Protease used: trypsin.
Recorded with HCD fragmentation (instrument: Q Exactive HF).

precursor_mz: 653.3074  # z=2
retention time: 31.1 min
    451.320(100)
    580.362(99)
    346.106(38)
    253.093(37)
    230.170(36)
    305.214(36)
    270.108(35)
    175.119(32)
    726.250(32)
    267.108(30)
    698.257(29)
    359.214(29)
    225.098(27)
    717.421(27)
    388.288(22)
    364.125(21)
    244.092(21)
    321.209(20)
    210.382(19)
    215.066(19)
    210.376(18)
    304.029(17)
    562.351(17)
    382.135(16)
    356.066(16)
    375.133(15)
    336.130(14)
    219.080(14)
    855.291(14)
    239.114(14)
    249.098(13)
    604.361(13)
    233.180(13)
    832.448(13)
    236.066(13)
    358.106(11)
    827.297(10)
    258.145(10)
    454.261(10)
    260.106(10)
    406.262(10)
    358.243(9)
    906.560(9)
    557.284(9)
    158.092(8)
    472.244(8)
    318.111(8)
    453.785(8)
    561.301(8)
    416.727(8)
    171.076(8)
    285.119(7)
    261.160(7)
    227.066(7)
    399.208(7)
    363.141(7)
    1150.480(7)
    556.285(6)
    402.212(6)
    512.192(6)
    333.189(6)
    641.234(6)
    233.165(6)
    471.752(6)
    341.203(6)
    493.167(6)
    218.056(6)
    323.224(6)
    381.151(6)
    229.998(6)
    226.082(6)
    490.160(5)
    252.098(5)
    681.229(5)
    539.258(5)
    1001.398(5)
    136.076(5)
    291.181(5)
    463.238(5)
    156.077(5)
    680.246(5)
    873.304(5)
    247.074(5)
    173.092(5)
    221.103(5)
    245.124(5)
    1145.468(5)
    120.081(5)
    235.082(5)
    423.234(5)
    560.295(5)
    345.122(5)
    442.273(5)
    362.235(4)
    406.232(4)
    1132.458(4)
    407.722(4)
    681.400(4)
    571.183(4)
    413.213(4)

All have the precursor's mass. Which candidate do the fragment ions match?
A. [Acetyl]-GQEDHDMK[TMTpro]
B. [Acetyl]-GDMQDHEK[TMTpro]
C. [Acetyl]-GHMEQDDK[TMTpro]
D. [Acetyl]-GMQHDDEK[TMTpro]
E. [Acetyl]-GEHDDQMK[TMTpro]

B.

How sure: high
Assignments: b(2) = 215.066, whole tag = 305.214, a(3) = 318.111, b(3) = 346.106, internal-DHE-H2O = 364.125, internal-DMQ = 375.133, internal-QDH = 381.151, internal-DHE = 382.135, y(4)-H2O++ = 407.722, y(4)++ = 416.727, y(1) = 451.320, y(5)-H2O++ = 471.752, y(5)-NH3++ = 472.244, internal-DMQD = 490.160, internal-MQDH = 512.192, y(2)-H2O = 562.351, b(5)-H2O = 571.183, y(2) = 580.362, a(6) = 698.257, y(3) = 717.421, b(6) = 726.250, a(7) = 827.297, y(4) = 832.448, b(7) = 855.291